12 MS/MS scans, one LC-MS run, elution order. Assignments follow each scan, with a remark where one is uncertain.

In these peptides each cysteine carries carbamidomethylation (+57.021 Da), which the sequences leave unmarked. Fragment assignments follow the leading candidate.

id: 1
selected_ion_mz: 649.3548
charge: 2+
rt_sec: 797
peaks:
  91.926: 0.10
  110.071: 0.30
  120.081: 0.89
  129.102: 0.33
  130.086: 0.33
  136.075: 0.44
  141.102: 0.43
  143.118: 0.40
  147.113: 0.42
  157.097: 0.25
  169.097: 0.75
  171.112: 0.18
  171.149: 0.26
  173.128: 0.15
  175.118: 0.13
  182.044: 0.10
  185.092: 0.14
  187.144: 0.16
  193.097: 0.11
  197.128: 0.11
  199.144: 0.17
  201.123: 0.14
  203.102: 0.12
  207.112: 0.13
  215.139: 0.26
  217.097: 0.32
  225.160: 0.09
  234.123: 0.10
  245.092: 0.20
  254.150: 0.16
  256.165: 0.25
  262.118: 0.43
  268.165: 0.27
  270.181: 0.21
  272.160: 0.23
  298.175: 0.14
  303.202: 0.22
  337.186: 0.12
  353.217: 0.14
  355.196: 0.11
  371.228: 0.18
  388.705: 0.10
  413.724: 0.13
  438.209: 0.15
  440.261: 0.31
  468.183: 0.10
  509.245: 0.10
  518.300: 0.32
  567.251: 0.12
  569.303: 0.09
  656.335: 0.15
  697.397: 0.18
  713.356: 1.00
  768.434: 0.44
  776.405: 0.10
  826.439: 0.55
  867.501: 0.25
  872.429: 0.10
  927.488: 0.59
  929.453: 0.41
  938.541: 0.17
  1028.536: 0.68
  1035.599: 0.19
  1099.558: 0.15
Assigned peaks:
- 120.081: imm F
- 768.434: y8
- 262.118: b2
- 147.113: y1
- 129.102: y1-H2O
- 130.086: y1-NH3
- 518.300: y11^2
- 110.071: imm H
- 268.165: internal PAV
- 256.165: internal AAI
- 867.501: y9
- 245.092: b2-NH3
- 1035.599: y11
- 697.397: y7
- 938.541: y10
- 234.123: a2
Best candidate: FNPAVASAHAAIK picked at isotope +1 [near certain, 99%]
PTMs: none
Theoretical neutral mass: 1295.6986 Da
Residues whose order the peaks leave open: F1-N2, S7-I12

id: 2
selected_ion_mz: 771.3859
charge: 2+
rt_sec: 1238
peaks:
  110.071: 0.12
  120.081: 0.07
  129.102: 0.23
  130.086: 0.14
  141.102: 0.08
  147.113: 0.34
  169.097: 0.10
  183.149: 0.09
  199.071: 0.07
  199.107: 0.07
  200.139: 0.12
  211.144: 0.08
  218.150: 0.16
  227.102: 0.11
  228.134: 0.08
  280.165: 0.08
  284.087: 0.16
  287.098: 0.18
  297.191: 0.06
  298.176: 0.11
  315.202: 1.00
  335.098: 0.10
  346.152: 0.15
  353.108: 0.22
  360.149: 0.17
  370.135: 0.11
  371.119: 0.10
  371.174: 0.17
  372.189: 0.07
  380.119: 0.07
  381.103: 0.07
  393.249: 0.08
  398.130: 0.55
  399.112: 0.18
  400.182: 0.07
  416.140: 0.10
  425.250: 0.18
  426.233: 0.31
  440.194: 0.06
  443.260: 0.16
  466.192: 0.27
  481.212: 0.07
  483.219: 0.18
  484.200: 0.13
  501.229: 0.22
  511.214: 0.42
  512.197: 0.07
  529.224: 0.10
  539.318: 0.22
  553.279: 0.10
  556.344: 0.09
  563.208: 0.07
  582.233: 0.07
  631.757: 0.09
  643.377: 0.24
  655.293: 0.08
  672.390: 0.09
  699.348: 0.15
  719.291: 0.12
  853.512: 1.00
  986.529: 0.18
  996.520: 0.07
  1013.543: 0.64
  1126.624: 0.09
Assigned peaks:
- 315.202: y3
- 853.512: y8
- 1013.543: y9
- 398.130: b4-H2O
- 511.214: b5-H2O
- 147.113: y1
- 426.233: y4-NH3
- 643.377: y6
- 129.102: y1-H2O
- 539.318: y5-NH3
- 501.229: a5
- 399.112: b4-NH3
- 425.250: y4-H2O
- 287.098: internal N(+0.98)GN
- 371.174: internal ICP
- 284.087: b3-H2O
- 218.150: y2
- 443.260: y4
- 130.086: y1-NH3
- 200.139: y2-H2O
- 298.176: y3-NH3
- 169.097: internal PA
- 529.224: b5
- 416.140: b4
- 556.344: y5
- 183.149: internal PL-CO
- 1126.624: y10
- 228.134: internal NI
- 211.144: internal PL
- 141.102: internal PA-CO
- 400.182: internal N(+0.98)GNI
- 996.520: y9-NH3
- 512.197: b5-NH3
- 297.191: y3-H2O
Best candidate: EN(+0.98)GNICPLSIQPAK [near certain, 98%]
PTMs: deamidation on N2
Theoretical neutral mass: 1540.7555 Da
Residues whose order the peaks leave open: E1-N4, P7-L8

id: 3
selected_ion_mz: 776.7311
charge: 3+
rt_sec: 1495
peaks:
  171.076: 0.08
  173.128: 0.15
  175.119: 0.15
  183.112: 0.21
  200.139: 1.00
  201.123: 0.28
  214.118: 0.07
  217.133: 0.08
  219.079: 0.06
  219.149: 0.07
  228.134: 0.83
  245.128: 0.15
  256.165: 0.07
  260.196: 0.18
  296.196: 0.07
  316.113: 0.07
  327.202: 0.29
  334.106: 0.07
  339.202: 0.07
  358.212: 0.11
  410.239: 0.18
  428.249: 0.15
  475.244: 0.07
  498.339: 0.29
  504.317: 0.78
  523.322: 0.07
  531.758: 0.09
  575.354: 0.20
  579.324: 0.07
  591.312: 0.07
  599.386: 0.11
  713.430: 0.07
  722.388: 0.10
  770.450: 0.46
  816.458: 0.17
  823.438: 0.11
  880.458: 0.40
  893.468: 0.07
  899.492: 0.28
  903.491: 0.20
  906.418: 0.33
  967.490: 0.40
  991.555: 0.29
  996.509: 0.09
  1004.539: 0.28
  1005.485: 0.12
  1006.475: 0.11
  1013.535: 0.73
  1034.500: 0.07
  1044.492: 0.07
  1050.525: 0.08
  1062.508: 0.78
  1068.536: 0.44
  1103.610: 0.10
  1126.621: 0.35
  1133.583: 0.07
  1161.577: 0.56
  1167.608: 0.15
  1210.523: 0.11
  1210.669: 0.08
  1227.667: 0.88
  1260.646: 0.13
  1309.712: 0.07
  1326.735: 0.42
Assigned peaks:
- 504.317: y4
- 1062.508: b10
- 1161.577: b11
- 1068.536: y10
- 880.458: y8
- 967.490: y9
- 906.418: b8
- 1004.539: y10-CH4SO
- 575.354: y5
- 903.491: y9-CH4SO
- 260.196: y2
- 816.458: y8-CH4SO
- 1167.608: y11
- 1260.646: b12
- 1005.485: b9
- 823.438: y7
- 358.212: b3-NH3
- 722.388: y6
- 1103.610: y11-CH4SO
- 531.758: b10^2
- 1050.525: y10-H2O
- 1133.583: a11
- 316.113: internal EGE
- 591.312: b5
- 475.244: y9-H2O^2
- 1044.492: b10-H2O
- 256.165: internal VGV
Best candidate: KVFSEGEEVGVVTSGTM(+15.99)APFLK [near certain, 99%]
PTMs: oxidation on M17
Theoretical neutral mass: 2327.1719 Da
Specificity: one end was not made by the enzyme
Residues whose order the peaks leave open: K1-E5, G6-E8, P19-F20, L21-K22

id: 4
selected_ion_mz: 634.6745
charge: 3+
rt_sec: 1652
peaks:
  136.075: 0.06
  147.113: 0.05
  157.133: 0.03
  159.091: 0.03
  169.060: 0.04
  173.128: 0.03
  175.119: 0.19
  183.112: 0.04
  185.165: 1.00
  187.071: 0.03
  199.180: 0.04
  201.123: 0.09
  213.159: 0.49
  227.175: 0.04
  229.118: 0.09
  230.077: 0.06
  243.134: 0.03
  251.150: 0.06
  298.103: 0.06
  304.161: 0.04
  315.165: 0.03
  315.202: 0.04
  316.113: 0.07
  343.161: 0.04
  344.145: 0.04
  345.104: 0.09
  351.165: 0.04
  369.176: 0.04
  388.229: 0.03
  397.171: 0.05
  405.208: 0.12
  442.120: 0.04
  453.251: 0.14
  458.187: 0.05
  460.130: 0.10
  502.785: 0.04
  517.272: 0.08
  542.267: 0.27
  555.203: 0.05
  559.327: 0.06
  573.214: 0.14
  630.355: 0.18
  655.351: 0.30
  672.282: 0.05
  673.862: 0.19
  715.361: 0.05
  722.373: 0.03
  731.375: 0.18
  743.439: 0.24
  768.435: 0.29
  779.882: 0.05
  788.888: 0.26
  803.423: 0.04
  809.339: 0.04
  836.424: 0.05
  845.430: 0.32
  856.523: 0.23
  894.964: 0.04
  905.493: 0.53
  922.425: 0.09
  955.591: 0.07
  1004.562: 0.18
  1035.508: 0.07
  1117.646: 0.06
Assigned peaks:
- 185.165: a2
- 905.493: y7
- 213.159: b2
- 845.430: y15^2
- 655.351: y5
- 768.435: y6
- 542.267: y4
- 788.888: y14^2
- 175.119: y1
- 673.862: y12^2
- 731.375: y13^2
- 1004.562: y8
- 453.251: y7^2
- 405.208: y3
- 345.104: internal DDGG
- 229.118: internal ID
- 201.123: internal ID-CO
- 230.077: internal DGG
- 1117.646: y9
- 251.150: internal HL
- 559.327: y9^2
- 779.882: y14-H2O^2
- 836.424: y15-H2O^2
- 343.161: internal GGDL
- 344.145: internal IDD
- 894.964: y16^2
- 502.785: y8^2
- 199.180: internal LL-CO
- 304.161: y2
- 227.175: internal LL
- 722.373: y13-H2O^2
Best candidate: IVIDDGGDLVHLLHTER [near certain, 99%]
PTMs: none
Theoretical neutral mass: 1901.0007 Da
Specificity: one end was not made by the enzyme
Residues whose order the peaks leave open: G6-D8

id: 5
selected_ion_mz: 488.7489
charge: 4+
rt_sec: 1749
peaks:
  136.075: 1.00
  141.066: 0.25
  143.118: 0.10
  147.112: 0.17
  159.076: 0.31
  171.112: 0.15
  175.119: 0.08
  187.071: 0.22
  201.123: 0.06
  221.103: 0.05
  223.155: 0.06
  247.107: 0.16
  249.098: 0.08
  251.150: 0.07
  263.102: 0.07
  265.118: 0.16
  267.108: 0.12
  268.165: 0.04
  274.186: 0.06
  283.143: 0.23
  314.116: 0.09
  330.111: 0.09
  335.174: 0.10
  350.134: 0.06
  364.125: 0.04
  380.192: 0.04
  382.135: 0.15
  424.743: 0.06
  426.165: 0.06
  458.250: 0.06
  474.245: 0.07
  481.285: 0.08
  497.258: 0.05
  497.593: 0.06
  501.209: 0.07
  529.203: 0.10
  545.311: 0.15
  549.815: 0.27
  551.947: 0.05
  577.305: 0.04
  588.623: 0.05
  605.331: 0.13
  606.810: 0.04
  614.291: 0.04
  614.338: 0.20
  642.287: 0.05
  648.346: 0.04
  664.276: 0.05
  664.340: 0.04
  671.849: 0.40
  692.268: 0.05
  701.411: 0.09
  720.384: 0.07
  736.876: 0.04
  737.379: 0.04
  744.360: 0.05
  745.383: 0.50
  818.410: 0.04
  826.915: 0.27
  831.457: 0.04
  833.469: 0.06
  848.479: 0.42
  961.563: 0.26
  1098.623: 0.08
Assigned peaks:
- 136.075: imm Y
- 745.383: y12^2
- 671.849: y11^2
- 159.076: internal GE-CO
- 826.915: y13^2
- 187.071: internal GE
- 147.112: y1
- 171.112: b2
- 545.311: y5
- 143.118: a2
- 335.174: y3
- 350.134: internal GEY
- 497.593: y12^3 isotope
- 497.258: y12^3
- 737.379: y12-NH3^2 isotope
- 736.876: y12-NH3^2
- 268.165: internal PLG
Best candidate: LGEYFKKNIFEPLGMK plus a potassium ion in place of a proton (+37.956 Da), site not determined [toss-up, 40%]

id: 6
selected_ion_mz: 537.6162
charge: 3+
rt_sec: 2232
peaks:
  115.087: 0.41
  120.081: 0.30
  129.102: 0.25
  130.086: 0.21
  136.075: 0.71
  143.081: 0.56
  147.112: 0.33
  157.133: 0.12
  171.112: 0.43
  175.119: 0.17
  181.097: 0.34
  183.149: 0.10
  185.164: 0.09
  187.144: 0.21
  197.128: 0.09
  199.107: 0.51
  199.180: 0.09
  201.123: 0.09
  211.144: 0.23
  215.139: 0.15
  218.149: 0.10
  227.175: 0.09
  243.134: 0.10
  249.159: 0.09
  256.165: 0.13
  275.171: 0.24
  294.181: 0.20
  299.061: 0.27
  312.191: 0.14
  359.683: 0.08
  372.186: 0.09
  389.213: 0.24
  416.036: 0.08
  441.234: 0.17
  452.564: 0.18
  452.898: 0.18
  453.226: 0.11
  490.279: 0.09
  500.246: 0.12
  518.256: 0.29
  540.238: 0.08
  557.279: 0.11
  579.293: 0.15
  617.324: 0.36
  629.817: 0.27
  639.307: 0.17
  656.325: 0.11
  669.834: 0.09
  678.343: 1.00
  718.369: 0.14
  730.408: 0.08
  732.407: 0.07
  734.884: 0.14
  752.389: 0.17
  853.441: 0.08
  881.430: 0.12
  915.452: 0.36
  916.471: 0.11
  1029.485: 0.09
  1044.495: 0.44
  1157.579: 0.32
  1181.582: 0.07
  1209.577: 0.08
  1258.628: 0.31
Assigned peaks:
- 678.343: y12^2
- 136.075: imm Y
- 143.081: b2
- 199.107: internal PT
- 1044.495: y9
- 171.112: internal PT-CO
- 115.087: a2
- 915.452: y8
- 181.097: internal PT-H2O
- 147.112: y1
- 1157.579: y10
- 1258.628: y11
- 629.817: y11^2
- 129.102: y1-H2O
- 389.213: y4
- 275.171: y3
- 211.144: internal LP
- 187.144: internal TI-CO
- 130.086: y1-NH3
- 294.181: internal LPT-H2O
- 452.898: y12^3 isotope
- 452.564: y12^3
- 752.389: y7
- 441.234: internal PTIE
- 639.307: y6
- 579.293: y10^2
- 215.139: internal TI
- 734.884: y13^2
- 312.191: internal LPT
- 256.165: b3
- 243.134: internal IE
- 218.149: y2
- 183.149: internal LP-CO
- 201.123: y2-NH3
- 669.834: y12-NH3^2
- 197.128: internal TI-H2O
- 372.186: y4-NH3
- 540.238: y5
Best candidate: AALPTIEYLVENGAK plus a sodium ion in place of a proton (+21.982 Da), site not determined [very likely, 90%]

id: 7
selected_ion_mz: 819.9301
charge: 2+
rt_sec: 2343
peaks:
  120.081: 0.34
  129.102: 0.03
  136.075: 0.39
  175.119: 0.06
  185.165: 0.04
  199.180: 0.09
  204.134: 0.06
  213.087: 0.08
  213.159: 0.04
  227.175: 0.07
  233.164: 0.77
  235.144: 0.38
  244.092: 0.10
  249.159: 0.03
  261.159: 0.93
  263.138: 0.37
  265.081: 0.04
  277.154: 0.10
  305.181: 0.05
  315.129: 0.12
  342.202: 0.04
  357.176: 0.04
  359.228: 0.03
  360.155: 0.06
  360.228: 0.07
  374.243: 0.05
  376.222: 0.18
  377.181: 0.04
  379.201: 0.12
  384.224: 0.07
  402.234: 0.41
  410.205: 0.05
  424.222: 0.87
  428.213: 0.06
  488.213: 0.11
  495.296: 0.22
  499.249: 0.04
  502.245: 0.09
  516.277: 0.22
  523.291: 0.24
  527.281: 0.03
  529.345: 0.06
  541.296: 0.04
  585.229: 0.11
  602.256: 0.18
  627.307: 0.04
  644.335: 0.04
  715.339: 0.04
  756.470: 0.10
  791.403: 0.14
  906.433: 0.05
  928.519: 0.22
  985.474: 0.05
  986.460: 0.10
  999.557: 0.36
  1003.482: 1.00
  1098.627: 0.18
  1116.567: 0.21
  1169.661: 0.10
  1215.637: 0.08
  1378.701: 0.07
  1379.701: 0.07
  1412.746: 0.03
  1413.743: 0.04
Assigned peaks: no assignments
Best candidate: unidentified

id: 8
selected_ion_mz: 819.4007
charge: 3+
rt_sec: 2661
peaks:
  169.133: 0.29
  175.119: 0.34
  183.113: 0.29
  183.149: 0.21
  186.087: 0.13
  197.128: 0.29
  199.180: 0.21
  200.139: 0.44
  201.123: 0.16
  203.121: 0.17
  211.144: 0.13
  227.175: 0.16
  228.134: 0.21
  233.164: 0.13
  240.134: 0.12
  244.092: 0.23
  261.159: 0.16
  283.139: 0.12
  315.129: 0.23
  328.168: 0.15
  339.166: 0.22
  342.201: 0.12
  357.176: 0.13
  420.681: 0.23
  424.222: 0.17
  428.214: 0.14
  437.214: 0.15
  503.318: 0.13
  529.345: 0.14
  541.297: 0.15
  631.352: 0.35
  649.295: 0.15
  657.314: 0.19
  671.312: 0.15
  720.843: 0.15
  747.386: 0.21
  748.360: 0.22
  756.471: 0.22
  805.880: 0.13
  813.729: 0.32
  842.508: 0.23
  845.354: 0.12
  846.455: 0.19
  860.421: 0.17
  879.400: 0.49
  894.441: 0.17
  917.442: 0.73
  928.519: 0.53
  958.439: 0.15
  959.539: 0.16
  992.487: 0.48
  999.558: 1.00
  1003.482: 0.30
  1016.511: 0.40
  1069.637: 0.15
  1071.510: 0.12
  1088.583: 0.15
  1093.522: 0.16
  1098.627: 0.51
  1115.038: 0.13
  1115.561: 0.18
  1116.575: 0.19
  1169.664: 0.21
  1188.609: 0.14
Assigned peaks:
- 917.442: y10
- 200.139: a2
- 1016.511: y11
- 631.352: y6
- 175.119: y1
- 813.729: precursor-NH3^3
- 339.166: b4-NH3
- 228.134: b2
- 860.421: y9
- 1115.038: y23^2
Best candidate: QVGAFLADFPGTVVVGGGDTANAVR plus a calcium ion in place of two protons (+37.947 Da), site not determined [toss-up, 40%]

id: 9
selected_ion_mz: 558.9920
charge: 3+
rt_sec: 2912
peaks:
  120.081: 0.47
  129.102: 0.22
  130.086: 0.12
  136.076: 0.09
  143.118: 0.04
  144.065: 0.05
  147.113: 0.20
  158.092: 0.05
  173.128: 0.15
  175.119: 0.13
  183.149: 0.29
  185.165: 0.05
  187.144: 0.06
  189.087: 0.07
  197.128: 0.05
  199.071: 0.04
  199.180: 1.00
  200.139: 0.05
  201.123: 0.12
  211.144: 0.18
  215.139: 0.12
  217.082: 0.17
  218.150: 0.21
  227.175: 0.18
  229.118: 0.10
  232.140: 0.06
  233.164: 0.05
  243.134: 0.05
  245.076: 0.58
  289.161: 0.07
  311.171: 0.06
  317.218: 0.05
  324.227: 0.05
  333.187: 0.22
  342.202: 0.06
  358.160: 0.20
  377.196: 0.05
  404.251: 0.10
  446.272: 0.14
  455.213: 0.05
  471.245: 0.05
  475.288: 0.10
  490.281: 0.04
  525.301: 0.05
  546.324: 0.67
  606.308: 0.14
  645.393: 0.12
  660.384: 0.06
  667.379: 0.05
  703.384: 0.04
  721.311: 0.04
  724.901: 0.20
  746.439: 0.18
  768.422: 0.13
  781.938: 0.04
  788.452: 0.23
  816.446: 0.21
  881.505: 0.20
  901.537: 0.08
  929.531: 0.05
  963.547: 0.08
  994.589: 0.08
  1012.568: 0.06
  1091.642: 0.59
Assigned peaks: no assignments
Best candidate: unknown

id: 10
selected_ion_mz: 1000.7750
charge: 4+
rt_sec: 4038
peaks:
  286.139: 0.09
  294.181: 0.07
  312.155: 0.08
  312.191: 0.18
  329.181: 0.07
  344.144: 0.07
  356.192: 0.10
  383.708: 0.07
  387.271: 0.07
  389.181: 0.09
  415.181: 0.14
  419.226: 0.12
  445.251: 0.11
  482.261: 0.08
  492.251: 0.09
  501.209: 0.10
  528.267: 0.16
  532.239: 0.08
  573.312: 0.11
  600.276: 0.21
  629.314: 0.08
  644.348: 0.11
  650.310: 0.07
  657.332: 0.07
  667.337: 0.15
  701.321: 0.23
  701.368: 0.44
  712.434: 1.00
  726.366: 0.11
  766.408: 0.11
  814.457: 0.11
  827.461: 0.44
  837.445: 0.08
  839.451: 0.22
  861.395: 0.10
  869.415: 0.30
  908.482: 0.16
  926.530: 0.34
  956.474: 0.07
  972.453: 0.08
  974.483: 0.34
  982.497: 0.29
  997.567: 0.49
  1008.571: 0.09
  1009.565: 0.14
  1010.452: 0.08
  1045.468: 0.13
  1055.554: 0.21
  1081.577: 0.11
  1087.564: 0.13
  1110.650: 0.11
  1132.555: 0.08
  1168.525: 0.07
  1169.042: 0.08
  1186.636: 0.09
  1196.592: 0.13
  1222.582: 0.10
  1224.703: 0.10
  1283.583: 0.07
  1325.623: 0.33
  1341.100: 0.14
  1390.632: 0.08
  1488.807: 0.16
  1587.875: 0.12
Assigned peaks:
- 712.434: y6
- 997.567: y9
- 827.461: y7
- 926.530: y8
- 869.415: b8
- 982.497: b9
- 701.321: b6
- 600.276: b5
- 1488.807: y13
- 1196.592: b11
- 1587.875: y14
- 1110.650: y10
- 501.209: b4
- 1224.703: y11
- 286.139: internal AVD
- 972.453: b18^2
- 312.155: internal VDP
- 532.239: internal PGTFE
- 329.181: internal TNL
- 387.271: y3
- 344.144: internal VDE
Best candidate: AEYHVTPAIVDEPGTFESLELIVYTNLAVDPVEVIR picked at isotope +1 [near certain, 99%]
PTMs: none
Theoretical neutral mass: 3998.0565 Da
Residues whose order the peaks leave open: A1-H4, P7-A8, V10-D11, E12-S18, L19-I22, Y24-T25, P31-E33, V34-R36

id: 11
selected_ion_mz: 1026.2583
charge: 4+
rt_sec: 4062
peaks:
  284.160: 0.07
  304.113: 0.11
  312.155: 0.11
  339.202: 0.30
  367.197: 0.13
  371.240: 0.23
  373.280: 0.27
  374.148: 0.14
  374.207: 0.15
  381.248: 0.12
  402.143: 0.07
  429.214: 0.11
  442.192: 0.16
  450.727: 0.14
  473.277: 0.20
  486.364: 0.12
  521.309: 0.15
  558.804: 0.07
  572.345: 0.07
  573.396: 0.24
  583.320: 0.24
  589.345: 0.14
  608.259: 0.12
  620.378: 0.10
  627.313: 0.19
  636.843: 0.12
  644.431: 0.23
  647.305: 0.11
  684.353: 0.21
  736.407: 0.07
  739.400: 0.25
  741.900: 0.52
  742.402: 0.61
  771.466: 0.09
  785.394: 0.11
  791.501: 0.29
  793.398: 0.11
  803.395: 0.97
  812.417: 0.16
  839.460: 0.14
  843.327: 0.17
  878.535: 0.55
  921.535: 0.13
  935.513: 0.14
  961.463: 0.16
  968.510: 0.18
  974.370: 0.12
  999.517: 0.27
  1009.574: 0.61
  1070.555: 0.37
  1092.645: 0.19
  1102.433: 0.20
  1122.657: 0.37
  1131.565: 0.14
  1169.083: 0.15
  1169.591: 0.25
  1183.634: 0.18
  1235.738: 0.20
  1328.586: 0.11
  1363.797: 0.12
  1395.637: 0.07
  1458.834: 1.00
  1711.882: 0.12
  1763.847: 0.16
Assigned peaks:
- 1009.574: y9
- 878.535: y8
- 1122.657: y10
- 791.501: y7
- 373.280: y3
- 1169.591: y21^2 isotope
- 573.396: y5
- 644.431: y6
- 1235.738: y11
- 968.510: y17^2
- 442.192: internal PTEN
- 1169.083: y21^2
- 374.148: internal NMQ
- 486.364: y4
- 1363.797: y12
- 304.113: internal STD
- 402.143: internal PGSC
Best candidate: KM(+15.99)IERGVAVALSTDYN(+0.98)PGSCPTENMQLIMSFASLLLK [long shot, 30%]; or KM(+15.99)IERGVAVALSTDYNPGSCPTENMQLIMSFASLLLK picked at isotope +1 [long shot, 15%]; or KM(+15.99)IER(+0.98)GVAVALSTDYNPGSCPTENMQLIMSFASLLLK [long shot, 5%]; or KMIERGVAVALSTDYNPGSCPTEN(+0.98)M(+15.99)QLIMSFASLLLK [long shot, 5%]

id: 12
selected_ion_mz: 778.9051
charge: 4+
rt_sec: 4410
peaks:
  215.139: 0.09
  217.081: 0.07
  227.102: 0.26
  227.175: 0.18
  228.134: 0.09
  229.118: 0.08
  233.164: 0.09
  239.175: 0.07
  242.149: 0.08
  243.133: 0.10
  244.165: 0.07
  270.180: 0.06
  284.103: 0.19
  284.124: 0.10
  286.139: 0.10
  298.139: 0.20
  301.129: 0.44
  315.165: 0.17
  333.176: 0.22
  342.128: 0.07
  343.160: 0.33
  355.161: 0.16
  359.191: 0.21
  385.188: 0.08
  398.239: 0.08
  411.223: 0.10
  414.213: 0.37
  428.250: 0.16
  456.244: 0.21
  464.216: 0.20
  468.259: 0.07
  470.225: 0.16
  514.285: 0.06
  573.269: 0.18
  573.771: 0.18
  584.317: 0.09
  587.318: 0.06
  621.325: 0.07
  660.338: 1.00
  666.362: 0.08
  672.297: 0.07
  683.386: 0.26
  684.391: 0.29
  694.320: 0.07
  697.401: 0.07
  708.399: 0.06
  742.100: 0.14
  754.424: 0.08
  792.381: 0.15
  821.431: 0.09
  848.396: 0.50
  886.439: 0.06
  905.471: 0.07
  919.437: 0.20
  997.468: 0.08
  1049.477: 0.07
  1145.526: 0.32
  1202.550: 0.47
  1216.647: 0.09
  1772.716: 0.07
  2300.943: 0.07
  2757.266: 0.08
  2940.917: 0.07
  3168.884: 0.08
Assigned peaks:
- 660.338: y6
- 848.396: y8
- 1202.550: y12
- 301.129: b2
- 414.213: b3
- 343.160: internal GLGD
- 1145.526: y11
- 684.391: b6 isotope
- 683.386: b6
- 227.102: internal PE
- 333.176: y3
- 464.216: y4
- 919.437: y9
- 298.139: internal PEA
- 284.103: b2-NH3
- 573.771: y11^2 isotope
- 573.269: y11^2
- 315.165: y3-H2O
- 355.161: internal GPEA
- 792.381: y16-NH3^2
- 284.124: internal GPE
- 286.139: internal LGD
- 584.317: b5
- 228.134: internal NL
- 215.139: internal IT
- 398.239: internal NLVA
- 229.118: internal DI
- 666.362: b6-NH3
- 385.188: internal GMPV
- 217.081: internal TD
- 270.180: internal VAV
Best candidate: WNLVAVITDGTAVLGLGDIGPEAGMPVMEGK picked at isotope +2 [very likely, 90%]
PTMs: none
Theoretical neutral mass: 3109.5828 Da
Residues whose order the peaks leave open: W1-N2, V4-A5, I7-I19, P21-E22, G24-M25, P26-V27, E29-K31

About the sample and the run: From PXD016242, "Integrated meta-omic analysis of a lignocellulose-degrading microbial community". A cellulose-degrading, methane-producing microbial consortium (SEM1b) enriched from a biogas reactor was grown on spruce cellulose and sampled over its life cycle at eight time points in triplicate flasks. Metaproteomics, with metatranscriptomics and metabolomics, was used to estimate absolute protein and RNA levels and protein-to-RNA ratios per population over time. Experimental condition: organism: SEM1b microbial consortium (Ruminiclostridium thermocellum, Coprothermobacter proteolyticus, Methanothermobacter thermautotrophicus and others); material: cells from culture; medium: spruce cellulose medium; time: 18 h. The proteins underwent trypsin digestion. Acquired on Q Exactive with HCD.